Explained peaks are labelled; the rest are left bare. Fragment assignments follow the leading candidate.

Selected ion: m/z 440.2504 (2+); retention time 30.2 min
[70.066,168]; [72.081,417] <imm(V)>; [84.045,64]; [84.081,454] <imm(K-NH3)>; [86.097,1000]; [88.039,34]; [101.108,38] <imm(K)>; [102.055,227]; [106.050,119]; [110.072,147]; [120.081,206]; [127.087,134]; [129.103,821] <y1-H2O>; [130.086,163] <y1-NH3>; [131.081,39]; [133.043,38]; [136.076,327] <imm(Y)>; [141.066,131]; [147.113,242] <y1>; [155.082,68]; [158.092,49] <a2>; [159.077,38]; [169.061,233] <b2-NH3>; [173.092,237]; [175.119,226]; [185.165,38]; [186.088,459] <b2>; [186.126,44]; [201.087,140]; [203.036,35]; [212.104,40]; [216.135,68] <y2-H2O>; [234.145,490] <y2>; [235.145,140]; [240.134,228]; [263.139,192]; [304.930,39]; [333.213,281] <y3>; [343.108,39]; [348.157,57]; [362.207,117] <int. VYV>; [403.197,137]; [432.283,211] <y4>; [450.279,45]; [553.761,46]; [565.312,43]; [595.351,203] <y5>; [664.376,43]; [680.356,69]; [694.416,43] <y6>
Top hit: ANVYVVSK [99%]
Mods: none | Molecular formula: C40H66N10O12 | Mass error: +0.1 ppm | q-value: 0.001 | Order not shown by the fragments: A1-N2

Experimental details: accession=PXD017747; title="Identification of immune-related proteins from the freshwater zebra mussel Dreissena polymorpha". The analysed material came from Dreissena polymorpha. Protease for the digest: trypsin. Mass spectrometer used: Q Exactive HF.